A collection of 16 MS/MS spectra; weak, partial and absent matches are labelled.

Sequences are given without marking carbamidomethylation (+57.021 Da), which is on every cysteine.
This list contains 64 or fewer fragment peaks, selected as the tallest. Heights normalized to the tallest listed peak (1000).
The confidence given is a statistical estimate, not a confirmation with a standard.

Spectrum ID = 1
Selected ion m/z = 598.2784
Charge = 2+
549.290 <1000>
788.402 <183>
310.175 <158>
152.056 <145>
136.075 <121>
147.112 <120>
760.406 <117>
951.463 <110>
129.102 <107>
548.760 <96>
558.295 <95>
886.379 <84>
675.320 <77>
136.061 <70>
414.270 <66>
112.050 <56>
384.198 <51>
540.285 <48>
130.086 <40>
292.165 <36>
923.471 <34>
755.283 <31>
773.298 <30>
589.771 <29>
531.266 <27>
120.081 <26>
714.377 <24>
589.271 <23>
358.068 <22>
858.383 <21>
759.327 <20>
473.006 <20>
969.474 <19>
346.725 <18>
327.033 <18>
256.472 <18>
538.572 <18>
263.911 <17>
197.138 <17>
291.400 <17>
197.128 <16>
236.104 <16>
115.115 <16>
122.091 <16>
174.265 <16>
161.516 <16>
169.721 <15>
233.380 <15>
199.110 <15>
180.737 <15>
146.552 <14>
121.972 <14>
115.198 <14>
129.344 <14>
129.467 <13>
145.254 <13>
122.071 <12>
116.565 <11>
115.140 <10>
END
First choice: none found

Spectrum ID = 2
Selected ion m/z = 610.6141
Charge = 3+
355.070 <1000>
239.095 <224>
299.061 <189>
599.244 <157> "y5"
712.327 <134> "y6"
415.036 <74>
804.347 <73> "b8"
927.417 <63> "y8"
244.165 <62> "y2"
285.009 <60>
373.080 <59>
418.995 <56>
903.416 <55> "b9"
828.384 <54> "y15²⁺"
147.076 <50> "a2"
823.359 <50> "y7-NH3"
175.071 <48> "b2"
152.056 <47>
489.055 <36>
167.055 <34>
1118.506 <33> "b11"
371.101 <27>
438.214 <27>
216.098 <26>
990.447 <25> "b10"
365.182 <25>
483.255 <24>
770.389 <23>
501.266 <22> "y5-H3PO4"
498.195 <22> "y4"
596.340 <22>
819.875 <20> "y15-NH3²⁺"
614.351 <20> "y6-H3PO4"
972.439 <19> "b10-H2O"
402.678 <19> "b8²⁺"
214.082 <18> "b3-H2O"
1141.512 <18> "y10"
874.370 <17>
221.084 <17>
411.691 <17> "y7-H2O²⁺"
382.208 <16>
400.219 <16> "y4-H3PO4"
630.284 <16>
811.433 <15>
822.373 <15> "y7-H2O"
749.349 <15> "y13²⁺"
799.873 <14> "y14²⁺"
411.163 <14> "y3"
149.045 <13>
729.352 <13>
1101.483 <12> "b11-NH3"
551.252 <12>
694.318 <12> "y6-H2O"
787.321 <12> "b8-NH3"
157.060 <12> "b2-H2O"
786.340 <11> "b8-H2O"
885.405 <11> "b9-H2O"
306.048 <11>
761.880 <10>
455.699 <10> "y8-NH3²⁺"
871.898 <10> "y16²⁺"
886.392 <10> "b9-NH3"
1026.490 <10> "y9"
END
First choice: SSGTNNKDVSQITSS(ph)PK (prob. 0.95)

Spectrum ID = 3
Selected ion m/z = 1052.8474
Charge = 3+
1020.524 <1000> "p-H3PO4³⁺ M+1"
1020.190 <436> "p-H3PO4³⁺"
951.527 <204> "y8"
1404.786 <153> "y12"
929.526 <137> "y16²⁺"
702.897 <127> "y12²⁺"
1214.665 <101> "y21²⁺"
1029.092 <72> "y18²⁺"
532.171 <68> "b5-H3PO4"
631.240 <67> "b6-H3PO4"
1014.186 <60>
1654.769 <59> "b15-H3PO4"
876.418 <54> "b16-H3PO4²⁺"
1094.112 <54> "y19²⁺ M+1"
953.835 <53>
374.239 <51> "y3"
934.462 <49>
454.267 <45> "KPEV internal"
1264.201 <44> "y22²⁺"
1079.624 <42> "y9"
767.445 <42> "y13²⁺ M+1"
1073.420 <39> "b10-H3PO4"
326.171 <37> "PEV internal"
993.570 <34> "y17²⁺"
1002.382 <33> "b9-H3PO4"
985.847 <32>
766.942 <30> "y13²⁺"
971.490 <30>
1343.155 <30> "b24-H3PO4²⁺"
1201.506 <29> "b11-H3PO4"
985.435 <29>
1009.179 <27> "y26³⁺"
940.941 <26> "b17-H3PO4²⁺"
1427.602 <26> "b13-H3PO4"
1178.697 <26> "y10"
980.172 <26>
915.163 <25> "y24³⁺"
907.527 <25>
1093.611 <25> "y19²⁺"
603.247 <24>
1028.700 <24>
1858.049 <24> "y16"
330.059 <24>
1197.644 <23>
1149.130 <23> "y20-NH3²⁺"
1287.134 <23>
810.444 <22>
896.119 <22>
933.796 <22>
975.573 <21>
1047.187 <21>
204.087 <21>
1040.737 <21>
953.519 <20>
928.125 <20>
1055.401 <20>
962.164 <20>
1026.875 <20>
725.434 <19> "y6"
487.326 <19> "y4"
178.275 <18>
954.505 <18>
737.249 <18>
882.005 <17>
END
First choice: MS(ph)DSEVNQEAKPEVKPEVKPETHINLK (prob. 0.55); or MSDS(ph)EVNQEAKPEVKPEVKPETHINLK (prob. 0.45)

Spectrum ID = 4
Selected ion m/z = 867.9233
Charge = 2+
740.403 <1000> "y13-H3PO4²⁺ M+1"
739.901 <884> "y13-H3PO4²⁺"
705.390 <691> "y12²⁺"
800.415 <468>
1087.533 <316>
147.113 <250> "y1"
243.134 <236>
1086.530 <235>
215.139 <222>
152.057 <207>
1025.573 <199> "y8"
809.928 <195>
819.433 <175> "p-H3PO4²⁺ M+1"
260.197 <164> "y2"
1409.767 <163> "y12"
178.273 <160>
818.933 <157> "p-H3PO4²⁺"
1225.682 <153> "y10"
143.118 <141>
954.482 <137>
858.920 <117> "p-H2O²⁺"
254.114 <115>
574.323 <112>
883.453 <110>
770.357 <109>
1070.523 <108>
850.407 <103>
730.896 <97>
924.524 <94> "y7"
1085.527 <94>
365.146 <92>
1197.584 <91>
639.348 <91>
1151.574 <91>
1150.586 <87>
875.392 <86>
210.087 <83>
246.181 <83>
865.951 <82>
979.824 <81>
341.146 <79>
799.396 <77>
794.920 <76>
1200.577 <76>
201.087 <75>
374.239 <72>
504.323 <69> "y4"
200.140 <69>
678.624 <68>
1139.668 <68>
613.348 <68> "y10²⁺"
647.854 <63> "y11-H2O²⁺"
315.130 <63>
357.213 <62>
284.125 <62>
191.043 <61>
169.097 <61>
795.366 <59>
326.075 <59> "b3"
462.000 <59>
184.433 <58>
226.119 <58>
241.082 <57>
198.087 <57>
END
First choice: ASS(ph)PSSLTYKEMILK (prob. 0.95)

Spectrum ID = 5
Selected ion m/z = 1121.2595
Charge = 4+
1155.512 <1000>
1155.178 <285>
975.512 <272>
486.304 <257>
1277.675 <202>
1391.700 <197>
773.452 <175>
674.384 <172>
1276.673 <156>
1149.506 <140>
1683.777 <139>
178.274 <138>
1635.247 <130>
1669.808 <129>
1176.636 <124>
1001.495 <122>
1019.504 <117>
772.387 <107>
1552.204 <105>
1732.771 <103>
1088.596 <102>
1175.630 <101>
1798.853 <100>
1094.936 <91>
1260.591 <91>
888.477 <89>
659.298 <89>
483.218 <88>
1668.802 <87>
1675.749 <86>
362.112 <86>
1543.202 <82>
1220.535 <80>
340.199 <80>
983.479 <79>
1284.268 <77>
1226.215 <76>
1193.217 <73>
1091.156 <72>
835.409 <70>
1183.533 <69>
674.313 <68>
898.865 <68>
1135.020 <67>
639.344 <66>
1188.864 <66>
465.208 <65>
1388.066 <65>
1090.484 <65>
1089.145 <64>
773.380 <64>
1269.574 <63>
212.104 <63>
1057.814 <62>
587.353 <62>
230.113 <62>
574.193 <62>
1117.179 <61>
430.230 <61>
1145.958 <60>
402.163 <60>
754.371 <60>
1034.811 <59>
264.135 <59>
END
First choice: no confident match

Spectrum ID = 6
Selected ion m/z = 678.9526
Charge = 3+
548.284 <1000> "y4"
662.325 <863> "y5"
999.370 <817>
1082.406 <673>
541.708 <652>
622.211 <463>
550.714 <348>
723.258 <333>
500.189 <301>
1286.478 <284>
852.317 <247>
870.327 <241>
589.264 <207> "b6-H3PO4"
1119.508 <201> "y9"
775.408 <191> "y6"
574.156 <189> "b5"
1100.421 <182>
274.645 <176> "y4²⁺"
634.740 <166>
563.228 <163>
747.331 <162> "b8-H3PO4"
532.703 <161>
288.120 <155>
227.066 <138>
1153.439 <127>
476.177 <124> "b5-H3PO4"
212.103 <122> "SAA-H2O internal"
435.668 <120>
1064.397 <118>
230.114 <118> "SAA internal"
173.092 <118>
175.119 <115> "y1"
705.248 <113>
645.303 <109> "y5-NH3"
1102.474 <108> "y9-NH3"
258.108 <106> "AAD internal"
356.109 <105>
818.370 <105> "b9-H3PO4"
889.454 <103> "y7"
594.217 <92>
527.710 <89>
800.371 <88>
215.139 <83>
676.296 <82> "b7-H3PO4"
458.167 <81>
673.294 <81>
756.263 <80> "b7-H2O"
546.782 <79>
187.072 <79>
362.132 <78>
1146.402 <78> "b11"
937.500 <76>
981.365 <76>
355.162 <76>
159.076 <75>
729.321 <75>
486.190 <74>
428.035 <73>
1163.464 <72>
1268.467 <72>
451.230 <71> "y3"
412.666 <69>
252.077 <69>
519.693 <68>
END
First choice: AYS(ph)GDISAADDNLNPFER (prob. 0.98)

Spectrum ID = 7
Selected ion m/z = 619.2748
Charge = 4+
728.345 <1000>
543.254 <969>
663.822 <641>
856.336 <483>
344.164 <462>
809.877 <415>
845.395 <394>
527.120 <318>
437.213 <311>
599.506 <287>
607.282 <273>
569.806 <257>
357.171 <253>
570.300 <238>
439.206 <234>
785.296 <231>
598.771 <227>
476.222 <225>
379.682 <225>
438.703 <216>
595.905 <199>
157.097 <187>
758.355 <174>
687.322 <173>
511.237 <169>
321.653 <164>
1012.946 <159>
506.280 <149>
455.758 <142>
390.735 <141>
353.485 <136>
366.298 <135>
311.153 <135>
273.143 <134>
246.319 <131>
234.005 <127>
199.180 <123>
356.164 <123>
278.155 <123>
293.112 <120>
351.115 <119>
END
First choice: no confident match

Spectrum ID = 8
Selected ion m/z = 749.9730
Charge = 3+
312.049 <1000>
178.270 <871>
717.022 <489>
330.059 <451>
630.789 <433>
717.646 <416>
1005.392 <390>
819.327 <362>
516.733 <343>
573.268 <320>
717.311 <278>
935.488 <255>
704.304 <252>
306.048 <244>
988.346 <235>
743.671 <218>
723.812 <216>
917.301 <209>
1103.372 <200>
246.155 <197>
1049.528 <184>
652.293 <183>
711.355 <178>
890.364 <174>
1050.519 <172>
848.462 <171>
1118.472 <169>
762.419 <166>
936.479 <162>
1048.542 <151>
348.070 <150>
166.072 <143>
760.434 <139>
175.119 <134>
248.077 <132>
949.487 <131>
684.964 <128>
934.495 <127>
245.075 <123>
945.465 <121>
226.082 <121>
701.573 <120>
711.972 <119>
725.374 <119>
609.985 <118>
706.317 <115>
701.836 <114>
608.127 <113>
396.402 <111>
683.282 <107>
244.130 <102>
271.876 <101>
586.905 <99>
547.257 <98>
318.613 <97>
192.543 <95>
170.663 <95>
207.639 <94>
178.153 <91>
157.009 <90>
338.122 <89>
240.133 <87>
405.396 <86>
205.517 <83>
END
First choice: none found

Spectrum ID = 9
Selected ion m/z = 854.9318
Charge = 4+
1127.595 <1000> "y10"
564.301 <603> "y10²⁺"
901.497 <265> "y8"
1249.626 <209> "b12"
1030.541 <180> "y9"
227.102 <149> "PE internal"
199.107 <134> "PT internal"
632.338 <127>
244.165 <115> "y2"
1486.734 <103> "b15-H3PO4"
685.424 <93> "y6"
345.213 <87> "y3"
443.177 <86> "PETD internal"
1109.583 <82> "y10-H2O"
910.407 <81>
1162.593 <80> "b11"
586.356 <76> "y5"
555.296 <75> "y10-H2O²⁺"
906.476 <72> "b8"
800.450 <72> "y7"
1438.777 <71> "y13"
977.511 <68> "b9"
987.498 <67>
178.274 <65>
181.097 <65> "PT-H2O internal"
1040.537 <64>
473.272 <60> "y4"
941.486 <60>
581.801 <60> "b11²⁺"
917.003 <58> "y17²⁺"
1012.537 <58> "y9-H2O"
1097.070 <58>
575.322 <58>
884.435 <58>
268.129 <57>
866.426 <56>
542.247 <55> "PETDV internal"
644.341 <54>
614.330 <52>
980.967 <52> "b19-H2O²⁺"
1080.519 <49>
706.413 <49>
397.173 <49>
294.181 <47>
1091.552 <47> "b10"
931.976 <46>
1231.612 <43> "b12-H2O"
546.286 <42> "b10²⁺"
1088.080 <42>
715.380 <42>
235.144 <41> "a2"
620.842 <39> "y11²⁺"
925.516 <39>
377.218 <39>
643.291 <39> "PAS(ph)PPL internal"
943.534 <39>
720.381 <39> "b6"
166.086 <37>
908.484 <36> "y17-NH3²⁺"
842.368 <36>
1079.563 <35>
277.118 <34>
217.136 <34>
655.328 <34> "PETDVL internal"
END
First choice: YVKPMTSVANASPAS(ph)PPLSPTIPETDVLQTPK (prob. 0.85); or YVKPMTSVANASPASPPLS(ph)PTIPETDVLQTPK (prob. 0.10)

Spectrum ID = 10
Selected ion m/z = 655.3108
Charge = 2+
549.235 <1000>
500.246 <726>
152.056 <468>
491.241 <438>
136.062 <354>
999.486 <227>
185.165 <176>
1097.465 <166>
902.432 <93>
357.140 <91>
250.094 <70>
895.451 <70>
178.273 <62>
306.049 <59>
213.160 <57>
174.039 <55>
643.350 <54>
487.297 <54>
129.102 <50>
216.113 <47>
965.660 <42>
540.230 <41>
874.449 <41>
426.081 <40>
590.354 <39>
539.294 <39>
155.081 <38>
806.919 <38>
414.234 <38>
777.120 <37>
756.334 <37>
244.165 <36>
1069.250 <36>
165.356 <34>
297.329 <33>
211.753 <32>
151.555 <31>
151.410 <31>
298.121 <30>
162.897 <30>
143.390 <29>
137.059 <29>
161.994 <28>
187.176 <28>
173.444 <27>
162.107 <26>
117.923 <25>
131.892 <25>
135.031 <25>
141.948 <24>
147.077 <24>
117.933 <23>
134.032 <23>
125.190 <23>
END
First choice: unassigned

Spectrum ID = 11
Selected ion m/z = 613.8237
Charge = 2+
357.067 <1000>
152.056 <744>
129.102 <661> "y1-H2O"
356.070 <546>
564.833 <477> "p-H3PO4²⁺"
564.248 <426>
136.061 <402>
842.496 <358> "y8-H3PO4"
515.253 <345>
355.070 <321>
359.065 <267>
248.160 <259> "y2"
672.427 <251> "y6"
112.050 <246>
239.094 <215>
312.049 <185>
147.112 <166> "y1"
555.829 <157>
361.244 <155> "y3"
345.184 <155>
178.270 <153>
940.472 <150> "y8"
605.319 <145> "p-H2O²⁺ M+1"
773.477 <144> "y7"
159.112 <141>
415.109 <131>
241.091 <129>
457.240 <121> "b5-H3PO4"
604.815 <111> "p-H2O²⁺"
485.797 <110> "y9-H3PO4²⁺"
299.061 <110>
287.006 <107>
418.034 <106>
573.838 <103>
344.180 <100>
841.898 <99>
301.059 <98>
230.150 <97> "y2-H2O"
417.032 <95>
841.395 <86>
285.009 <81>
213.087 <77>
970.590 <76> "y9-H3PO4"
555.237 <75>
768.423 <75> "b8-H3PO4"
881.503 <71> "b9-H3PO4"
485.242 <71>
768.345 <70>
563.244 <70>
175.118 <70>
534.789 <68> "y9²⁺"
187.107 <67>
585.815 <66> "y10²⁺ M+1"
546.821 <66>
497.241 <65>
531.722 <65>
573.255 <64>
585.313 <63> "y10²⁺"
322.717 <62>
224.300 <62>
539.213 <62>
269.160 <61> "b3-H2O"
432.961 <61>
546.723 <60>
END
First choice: GTKS(ph)TPTLITK (prob. 0.90); or GTKST(ph)PTLITK (prob. 0.05)

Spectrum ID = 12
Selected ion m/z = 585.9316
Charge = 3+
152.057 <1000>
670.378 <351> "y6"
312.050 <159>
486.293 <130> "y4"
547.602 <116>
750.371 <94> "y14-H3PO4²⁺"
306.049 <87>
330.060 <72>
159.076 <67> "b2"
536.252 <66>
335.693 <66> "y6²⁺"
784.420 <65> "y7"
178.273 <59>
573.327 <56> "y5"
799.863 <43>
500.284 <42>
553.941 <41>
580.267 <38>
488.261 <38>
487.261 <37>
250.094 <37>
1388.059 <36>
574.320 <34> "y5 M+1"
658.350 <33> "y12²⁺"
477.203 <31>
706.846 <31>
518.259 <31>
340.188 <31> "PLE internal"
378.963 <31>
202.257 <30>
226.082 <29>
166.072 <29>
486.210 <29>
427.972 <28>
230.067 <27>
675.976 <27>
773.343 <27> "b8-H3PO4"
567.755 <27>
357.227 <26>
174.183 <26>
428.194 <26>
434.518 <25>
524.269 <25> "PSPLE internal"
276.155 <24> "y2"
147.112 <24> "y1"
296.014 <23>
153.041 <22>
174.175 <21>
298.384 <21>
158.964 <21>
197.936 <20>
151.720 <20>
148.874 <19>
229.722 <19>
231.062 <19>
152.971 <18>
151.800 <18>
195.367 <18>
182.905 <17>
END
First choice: SAS(ph)DNKTSTNPSPLEK (prob. 0.50); or SASDNKTS(ph)TNPSPLEK (prob. 0.25); or SASDNKT(ph)STNPSPLEK (prob. 0.15)

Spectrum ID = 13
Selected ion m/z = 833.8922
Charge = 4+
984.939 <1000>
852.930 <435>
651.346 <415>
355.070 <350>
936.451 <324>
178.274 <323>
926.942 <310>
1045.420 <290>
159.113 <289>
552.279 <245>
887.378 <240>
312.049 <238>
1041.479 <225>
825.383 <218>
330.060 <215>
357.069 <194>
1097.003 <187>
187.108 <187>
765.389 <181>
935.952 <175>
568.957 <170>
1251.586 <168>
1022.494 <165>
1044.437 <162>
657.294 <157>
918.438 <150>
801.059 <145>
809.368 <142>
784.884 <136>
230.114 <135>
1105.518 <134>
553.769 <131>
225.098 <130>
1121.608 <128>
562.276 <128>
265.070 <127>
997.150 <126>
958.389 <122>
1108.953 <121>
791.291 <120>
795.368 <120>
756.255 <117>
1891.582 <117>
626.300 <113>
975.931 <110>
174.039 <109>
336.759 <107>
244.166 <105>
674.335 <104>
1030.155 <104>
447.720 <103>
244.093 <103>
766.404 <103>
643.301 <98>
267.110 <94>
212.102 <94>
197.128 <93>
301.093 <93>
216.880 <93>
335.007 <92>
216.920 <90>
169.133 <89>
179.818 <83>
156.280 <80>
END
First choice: unassigned

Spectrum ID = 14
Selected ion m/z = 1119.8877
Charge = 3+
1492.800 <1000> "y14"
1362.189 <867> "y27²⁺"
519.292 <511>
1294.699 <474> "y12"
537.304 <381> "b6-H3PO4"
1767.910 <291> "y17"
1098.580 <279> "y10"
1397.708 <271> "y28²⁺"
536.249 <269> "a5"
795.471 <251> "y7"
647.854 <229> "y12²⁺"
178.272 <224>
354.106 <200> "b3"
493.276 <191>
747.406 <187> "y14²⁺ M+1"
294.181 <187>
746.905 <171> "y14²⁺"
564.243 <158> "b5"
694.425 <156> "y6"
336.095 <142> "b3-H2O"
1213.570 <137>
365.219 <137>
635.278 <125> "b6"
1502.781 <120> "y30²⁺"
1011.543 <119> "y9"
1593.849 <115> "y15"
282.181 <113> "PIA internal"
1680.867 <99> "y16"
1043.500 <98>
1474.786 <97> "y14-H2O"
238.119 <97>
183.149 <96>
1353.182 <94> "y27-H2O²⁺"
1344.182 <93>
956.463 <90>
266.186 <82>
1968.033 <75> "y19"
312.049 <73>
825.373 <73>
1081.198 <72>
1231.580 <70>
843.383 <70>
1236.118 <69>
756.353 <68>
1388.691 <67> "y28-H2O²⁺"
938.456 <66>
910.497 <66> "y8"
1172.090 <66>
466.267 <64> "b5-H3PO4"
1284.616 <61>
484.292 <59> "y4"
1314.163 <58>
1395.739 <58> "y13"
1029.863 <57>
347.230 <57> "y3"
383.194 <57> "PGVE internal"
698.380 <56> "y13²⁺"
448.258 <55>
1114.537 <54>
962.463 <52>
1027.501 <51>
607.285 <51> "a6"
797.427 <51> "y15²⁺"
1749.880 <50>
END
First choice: ATT(ph)PIAPGVESASQSISSTPTPVSTDTPLHTVK (prob. 0.75); or AT(ph)TPIAPGVESASQSISSTPTPVSTDTPLHTVK (prob. 0.25)

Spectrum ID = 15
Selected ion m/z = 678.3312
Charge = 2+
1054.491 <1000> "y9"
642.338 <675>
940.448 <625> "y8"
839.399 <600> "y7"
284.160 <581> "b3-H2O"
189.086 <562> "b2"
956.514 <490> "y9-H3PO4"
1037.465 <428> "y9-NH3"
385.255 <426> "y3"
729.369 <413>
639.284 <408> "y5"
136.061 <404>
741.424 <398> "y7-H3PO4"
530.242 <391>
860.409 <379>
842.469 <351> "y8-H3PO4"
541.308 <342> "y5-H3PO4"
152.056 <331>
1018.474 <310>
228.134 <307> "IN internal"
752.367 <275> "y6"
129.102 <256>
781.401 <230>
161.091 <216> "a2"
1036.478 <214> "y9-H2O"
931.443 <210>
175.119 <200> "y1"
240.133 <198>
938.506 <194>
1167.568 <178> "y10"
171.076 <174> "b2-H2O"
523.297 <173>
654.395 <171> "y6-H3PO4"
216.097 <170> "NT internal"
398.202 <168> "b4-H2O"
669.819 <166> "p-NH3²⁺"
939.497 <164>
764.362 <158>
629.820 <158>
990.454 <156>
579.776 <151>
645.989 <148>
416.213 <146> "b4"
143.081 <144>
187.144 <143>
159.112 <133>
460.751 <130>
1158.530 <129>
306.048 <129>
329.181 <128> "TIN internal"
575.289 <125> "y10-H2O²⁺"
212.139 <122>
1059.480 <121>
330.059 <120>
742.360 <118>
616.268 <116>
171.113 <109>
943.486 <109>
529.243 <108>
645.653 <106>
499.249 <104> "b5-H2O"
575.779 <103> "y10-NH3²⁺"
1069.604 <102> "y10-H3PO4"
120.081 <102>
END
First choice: STINTSLSS(ph)PLR (prob. 0.85); or STINTSLS(ph)SPLR (prob. 0.15)

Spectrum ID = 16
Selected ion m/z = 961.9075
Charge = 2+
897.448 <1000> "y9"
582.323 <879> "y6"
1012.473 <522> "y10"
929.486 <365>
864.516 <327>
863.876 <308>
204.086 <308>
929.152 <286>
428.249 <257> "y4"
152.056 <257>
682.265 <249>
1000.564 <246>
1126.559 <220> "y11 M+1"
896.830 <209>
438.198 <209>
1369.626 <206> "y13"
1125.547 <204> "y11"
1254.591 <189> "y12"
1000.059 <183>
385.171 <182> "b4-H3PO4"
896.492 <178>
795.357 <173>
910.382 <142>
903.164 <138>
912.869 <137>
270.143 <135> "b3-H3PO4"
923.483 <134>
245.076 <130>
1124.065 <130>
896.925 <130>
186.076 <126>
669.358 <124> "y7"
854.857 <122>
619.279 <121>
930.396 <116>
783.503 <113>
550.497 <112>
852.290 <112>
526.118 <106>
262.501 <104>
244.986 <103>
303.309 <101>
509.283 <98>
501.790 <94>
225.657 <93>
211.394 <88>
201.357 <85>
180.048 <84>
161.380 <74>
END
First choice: SS(ph)IDADELDPMSPGPPSK (prob. 0.50); or S(ph)SIDADELDPMSPGPPSK (prob. 0.45)

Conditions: The study's record names Saccharomyces cerevisiae and Homo sapiens. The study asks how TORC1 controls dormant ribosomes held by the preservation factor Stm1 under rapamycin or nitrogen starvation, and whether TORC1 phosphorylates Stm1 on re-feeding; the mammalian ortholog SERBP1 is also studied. Instrument of acquisition: Orbitrap Fusion Lumos.